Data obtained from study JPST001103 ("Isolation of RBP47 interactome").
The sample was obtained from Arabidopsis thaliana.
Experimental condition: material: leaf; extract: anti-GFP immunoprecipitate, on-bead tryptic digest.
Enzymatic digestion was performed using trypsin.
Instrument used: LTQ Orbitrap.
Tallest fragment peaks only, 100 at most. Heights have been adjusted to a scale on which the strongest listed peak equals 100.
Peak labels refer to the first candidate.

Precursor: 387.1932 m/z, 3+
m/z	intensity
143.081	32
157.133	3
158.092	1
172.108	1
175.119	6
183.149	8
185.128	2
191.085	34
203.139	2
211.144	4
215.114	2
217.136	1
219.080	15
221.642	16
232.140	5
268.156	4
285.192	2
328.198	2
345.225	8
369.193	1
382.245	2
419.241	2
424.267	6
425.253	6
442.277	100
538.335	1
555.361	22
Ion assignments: 175.119 -> y1 | 419.241 -> y3 | 158.092 -> y1-NH3
Peptide call: SNASPFHPFR
Estimated probability: 60%